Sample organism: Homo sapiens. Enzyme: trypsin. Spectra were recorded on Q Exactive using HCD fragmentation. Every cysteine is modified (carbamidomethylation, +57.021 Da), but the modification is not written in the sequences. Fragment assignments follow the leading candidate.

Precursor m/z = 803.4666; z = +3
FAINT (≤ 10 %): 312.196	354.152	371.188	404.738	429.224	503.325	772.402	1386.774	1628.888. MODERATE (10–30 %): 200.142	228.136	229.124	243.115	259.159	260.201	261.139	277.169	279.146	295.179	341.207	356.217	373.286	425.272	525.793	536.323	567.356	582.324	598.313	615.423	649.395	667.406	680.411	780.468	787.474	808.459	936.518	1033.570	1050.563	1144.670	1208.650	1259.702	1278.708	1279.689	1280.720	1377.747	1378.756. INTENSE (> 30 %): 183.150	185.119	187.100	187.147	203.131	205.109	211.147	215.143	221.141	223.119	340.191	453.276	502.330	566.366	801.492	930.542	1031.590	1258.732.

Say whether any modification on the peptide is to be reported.
The answer is no.

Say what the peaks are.
y2 +LK at 260.201; y3 +I at 373.286; y3++ at 187.147; y4 +E at 502.330; y5 +I at 615.423; y6 +W at 801.492; y7 +E at 930.542; y8 +T at 1031.590; y9 +L at 1144.670; y10 +N at 1258.732; y11 +Q at 1386.774; y13 +NQ at 1628.888; b2 +TL at 215.143; b3 +P at 312.196; b4 +L at 425.272; b6 +EL at 667.406; b5-H2O at 536.323; b6-H2O at 649.395; internal PLE at 340.191; internal LPLE at 453.276; internal PLELI at 566.366; internal PLELIN at 680.411

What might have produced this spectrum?
TLPLELINQQNLTEWIEILK
Estimated confidence: 99%